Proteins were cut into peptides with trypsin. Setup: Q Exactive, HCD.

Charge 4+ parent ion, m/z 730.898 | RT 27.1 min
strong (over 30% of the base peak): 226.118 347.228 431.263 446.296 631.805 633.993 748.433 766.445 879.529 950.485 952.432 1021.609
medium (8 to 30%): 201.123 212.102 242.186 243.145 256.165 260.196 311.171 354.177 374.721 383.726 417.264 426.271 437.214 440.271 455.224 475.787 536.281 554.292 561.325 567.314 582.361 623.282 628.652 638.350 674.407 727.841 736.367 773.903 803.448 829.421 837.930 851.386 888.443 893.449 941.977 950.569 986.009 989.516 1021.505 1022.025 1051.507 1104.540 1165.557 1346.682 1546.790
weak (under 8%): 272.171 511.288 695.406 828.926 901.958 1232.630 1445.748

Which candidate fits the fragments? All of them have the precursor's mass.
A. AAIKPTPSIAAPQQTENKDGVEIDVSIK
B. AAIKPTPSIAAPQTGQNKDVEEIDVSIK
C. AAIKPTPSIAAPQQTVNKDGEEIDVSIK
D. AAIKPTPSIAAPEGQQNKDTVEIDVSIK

AAIKPTPSIAAPQQTVNKDGEEIDVSIK, labeled C. Matched b and y ions stand at 24 for A, 21 for B, 27 for C and 21 for D.

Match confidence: 0.99
Interpreted peaks:
int(PQ)	226.118
y(2)-H2O	242.186
int(NK)	243.145
b(3)	256.165
y(2)	260.196
y(3)	347.228
int(PQQ)	354.177
b(8)-H2O++	374.721
b(8)++	383.726
b(9)-H2O++	431.263
b(9)++	440.271
y(4)	446.296
int(PQQT)	455.224
b(10)++	475.787
int(PQQTV)	554.292
y(5)	561.325
int(PTPSIA)	567.314
b(6)	582.361
y(17)+++	633.993
y(6)	674.407
b(8)-H2O	748.433
b(8)	766.445
y(14)++	773.903
y(7)	803.448
y(15)-H2O++	828.926
y(15)-NH3++	829.421
y(15)++	837.930
b(9)	879.529
y(16)-NH3++	893.449
y(16)++	901.958
y(17)-NH3++	941.977
y(17)++	950.485
b(10)	950.569
y(18)++	986.009
y(9)	989.516
b(11)	1021.609
y(10)	1104.540
y(11)	1232.630
y(12)	1346.682
y(13)	1445.748
y(14)	1546.790
Apparently also in the isolation window: LSPNVTDITEM(ox)AR (2+), giving b(2) 201.123, b(5) 511.288, y(5) 623.282, y(6) 736.367, y(7) 851.386, y(9) 1051.507, y(10) 1165.557